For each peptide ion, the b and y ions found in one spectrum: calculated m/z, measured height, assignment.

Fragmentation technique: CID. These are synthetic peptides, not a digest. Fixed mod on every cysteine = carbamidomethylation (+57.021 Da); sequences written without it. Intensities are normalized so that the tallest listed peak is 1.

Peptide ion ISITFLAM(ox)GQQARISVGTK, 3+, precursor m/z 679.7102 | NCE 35
201.123 / 0.011 <b2>
246.145 / 0.005 <y5(2+)>
305.182 / 0.013 <y3>
314.207 / 0.013 <b3>
380.737 / 0.005 <y7(2+)>
404.250 / 0.022 <y4>
415.255 / 0.070 <b4>
416.256 / 0.055 <y8(2+)>
480.285 / 0.041 <y9(2+)>
491.282 / 0.018 <y5>
544.315 / 0.173 <y10(2+)>
562.324 / 0.139 <b5>
572.825 / 0.168 <y11(2+)>
604.366 / 0.072 <y6>
646.343 / 0.342 <y12(2+)>
717.382 / 0.054 <b13(2+)>
738.404 / 0.668 <y14(2+)>
746.445 / 0.063 <b7>
760.468 / 0.044 <y7>
773.924 / 0.042 <b14(2+)>
811.938 / 0.699 <y15(2+)>
817.440 / 0.037 <b15(2+)>
831.505 / 0.074 <y8>
862.462 / 1.000 <y16(2+)>
866.974 / 0.057 <b16(2+)>
893.480 / 0.054 <b8>
895.485 / 0.066 <b17(2+)>
919.004 / 0.581 <y17(2+)>
946.009 / 0.081 <b18(2+)>
950.502 / 0.013 <b9>
959.563 / 0.020 <y9>
962.520 / 0.342 <y18(2+)>
1078.560 / 0.018 <b10>
1087.622 / 0.004 <y10>
1144.643 / 0.009 <y11>
1206.619 / 0.008 <b11>
1277.656 / 0.002 <b12>
1291.679 / 0.001 <y12>
1633.873 / 0.003 <b15>

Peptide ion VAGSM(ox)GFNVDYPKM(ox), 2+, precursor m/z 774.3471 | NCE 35
228.134 / 0.002 <b3>
294.148 / 0.070 <y2>
315.166 / 0.013 <b4>
391.201 / 1.000 <y3>
462.202 / 0.039 <b5>
515.239 / 0.007 <y8(2+)>
519.223 / 0.010 <b6>
554.264 / 0.504 <y4>
617.268 / 0.040 <y10(2+)>
660.784 / 0.083 <y11(2+)>
666.292 / 0.067 <b7>
669.291 / 0.399 <y5>
689.294 / 0.321 <y12(2+)>
691.824 / 0.032 <b13(2+)>
724.813 / 0.107 <y13(2+)>
768.360 / 0.012 <y6>
780.334 / 0.020 <b8>
879.403 / 0.211 <b9>
882.403 / 0.250 <y7>
994.430 / 0.457 <b10>
1029.471 / 0.065 <y8>
1086.492 / 0.232 <y9>
1157.493 / 0.869 <b11>
1233.528 / 0.068 <y10>
1254.546 / 0.021 <b12>
1320.560 / 0.014 <y11>
1377.581 / 0.045 <y12>
1382.641 / 0.040 <b13>
1448.618 / 0.002 <y13>

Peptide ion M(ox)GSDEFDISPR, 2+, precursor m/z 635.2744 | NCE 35
205.064 / 0.097 <b2>
272.172 / 0.209 <y2>
292.096 / 0.041 <b3>
294.161 / 0.008 <y5(2+)>
359.204 / 1.000 <y3>
407.123 / 0.102 <b4>
432.217 / 0.007 <y7(2+)>
472.288 / 0.373 <y4>
489.730 / 0.041 <y8(2+)>
533.246 / 0.023 <y9(2+)>
536.166 / 0.140 <b5>
561.757 / 0.005 <y10(2+)>
587.315 / 0.327 <y5>
683.234 / 0.074 <b6>
734.383 / 0.373 <y6>
798.261 / 0.221 <b7>
863.426 / 0.185 <y7>
911.345 / 0.391 <b8>
978.453 / 0.257 <y8>
998.377 / 0.098 <b9>
1065.485 / 0.094 <y9>
1095.430 / 0.005 <b10>
1122.506 / 0.044 <y10>

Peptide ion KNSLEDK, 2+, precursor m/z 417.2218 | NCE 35
147.113 / 0.147 <y1>
222.134 / 0.004 <b4(2+)>
243.145 / 0.075 <b2>
262.140 / 0.720 <y2>
296.153 / 0.020 <y5(2+)>
330.177 / 0.025 <b3>
344.169 / 0.042 <b6(2+)>
353.174 / 0.045 <y6(2+)>
391.182 / 0.076 <y3>
443.261 / 0.020 <b4>
504.266 / 0.055 <y4>
572.304 / 0.449 <b5>
591.298 / 0.330 <y5>
687.331 / 0.300 <b6>
705.341 / 1.000 <y6>

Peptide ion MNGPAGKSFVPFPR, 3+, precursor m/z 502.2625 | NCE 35
175.119 / 0.049 <y1>
210.124 / 0.002 <y3(2+)>
246.091 / 0.058 <b2>
258.650 / 0.457 <y4(2+)>
272.172 / 0.069 <y2>
303.112 / 0.024 <b3>
308.184 / 0.075 <y5(2+)>
372.179 / 0.017 <b8(2+)>
381.719 / 0.023 <y6(2+)>
400.165 / 0.031 <b4>
419.240 / 0.064 <y3>
425.235 / 0.031 <y7(2+)>
445.713 / 0.148 <b9(2+)>
471.202 / 0.117 <b5>
495.247 / 0.103 <b10(2+)>
516.293 / 1.000 <y4>
528.224 / 0.051 <b6>
553.311 / 0.022 <y10(2+)>
601.838 / 0.123 <y11(2+)>
615.361 / 0.073 <y5>
617.308 / 0.027 <b12(2+)>
630.348 / 0.301 <y12(2+)>
656.318 / 0.051 <b7>
665.834 / 0.039 <b13(2+)>
687.370 / 0.138 <y13(2+)>
743.350 / 0.038 <b8>
762.430 / 0.029 <y6>
849.462 / 0.007 <y7>
890.419 / 0.067 <b9>
977.557 / 0.001 <y8>
989.487 / 0.115 <b10>
1105.615 / 0.002 <y10>

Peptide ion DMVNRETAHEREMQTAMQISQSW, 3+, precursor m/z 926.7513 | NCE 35
292.129 / 0.092 <y2>
346.143 / 0.003 <b3>
373.169 / 0.010 <b6(2+)>
420.188 / 0.028 <y3>
459.211 / 0.003 <b8(2+)>
460.186 / 0.004 <b4>
507.220 / 0.093 <y4>
527.740 / 0.033 <b9(2+)>
592.262 / 0.025 <b10(2+)>
616.287 / 0.030 <b5>
620.304 / 0.060 <y5>
670.312 / 0.044 <b11(2+)>
734.833 / 0.044 <b12(2+)>
745.330 / 0.028 <b6>
748.362 / 0.125 <y6>
798.369 / 0.017 <y13(2+)>
800.354 / 0.132 <b13(2+)>
846.377 / 0.023 <b7>
879.403 / 0.085 <y7>
914.907 / 0.034 <b15(2+)>
917.415 / 0.016 <b8>
931.420 / 0.005 <y15(2+)>
950.425 / 0.449 <b16(2+)>
950.440 / 0.449 <y8>
966.938 / 0.011 <y16(2+)>
1017.462 / 0.463 <y17(2+)>
1051.488 / 0.034 <y9>
1054.474 / 0.028 <b9>
1079.975 / 1.000 <b18(2+)>
1081.983 / 0.324 <y18(2+)>
1180.033 / 0.106 <b20(2+)>
1183.516 / 0.025 <b10>
1217.055 / 0.007 <y20(2+)>
1266.590 / 0.018 <y21(2+)>
1310.587 / 0.010 <y11>
1339.617 / 0.005 <b11>
1439.629 / 0.007 <y12>
1468.660 / 0.001 <b12>
1595.730 / 0.008 <y13>
1599.700 / 0.001 <b13>
1724.773 / 0.003 <y14>
1727.759 / 0.002 <b14>

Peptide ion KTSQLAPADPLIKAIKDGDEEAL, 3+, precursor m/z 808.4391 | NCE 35
230.150 / 0.001 <b2>
315.184 / 0.002 <b6(2+)>
317.182 / 0.002 <b3>
332.182 / 0.005 <y3>
363.711 / 0.001 <b7(2+)>
399.229 / 0.006 <b8(2+)>
445.241 / 0.006 <b4>
456.743 / 0.007 <b9(2+)>
461.224 / 0.006 <y4>
495.243 / 0.004 <y9(2+)>
505.269 / 0.031 <b10(2+)>
558.325 / 0.033 <b5>
561.811 / 0.020 <b11(2+)>
576.251 / 0.010 <y5>
594.809 / 0.027 <y11(2+)>
618.353 / 0.024 <b12(2+)>
629.362 / 0.108 <b6>
633.273 / 0.011 <y6>
651.351 / 0.021 <y12(2+)>
682.401 / 0.025 <b13(2+)>
717.919 / 0.084 <b14(2+)>
726.414 / 0.015 <b7>
748.300 / 0.030 <y7>
756.419 / 1.000 <y14(2+)>
774.461 / 0.193 <b15(2+)>
797.452 / 0.018 <b8>
838.509 / 0.031 <b16(2+)>
849.451 / 0.004 <y16(2+)>
876.395 / 0.059 <y8>
897.978 / 0.120 <y17(2+)>
912.479 / 0.617 <b9>
924.533 / 0.024 <b18(2+)>
933.496 / 0.084 <y18(2+)>
982.047 / 0.032 <b19(2+)>
989.479 / 0.075 <y9>
1009.531 / 0.007 <b10>
1046.568 / 0.057 <b20(2+)>
1054.068 / 0.009 <y20(2+)>
1060.516 / 0.105 <y10>
1097.584 / 0.059 <y21(2+)>
1111.089 / 0.060 <b21(2+)>
1122.615 / 0.063 <b11>
1148.108 / 0.106 <y22(2+)>
1188.611 / 0.054 <y11>
1235.699 / 0.056 <b12>
1301.695 / 0.012 <y12>
1363.794 / 0.004 <b13>
1414.779 / 0.001 <y13>
1434.832 / 0.001 <b14>
1511.832 / 0.012 <y14>
1547.916 / 0.001 <b15>
1626.859 / 0.001 <y15>
1794.948 / 0.001 <y17>
1848.059 / 0.001 <b18>

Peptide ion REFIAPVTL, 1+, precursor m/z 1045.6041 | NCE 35
332.218 / 0.014 <y3>
429.271 / 0.359 <y4>
433.219 / 0.227 <b3>
500.308 / 0.195 <y5>
546.303 / 0.438 <b4>
613.392 / 0.018 <y6>
617.341 / 0.962 <b5>
714.393 / 0.087 <b6>
760.460 / 0.023 <y7>
813.462 / 0.460 <b7>
889.503 / 0.018 <y8>
914.509 / 1.000 <b8>

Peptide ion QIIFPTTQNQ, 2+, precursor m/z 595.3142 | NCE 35
242.150 / 0.062 <b2>
261.119 / 0.104 <y2>
355.234 / 0.233 <b3>
389.178 / 0.114 <y3>
490.226 / 0.095 <y4>
502.302 / 0.685 <b4>
599.355 / 0.004 <b5>
688.326 / 1.000 <y6>
700.403 / 0.103 <b6>
801.451 / 0.143 <b7>
835.394 / 0.306 <y7>
929.509 / 0.190 <b8>
948.479 / 0.016 <y8>
1043.552 / 0.077 <b9>
1061.563 / 0.004 <y9>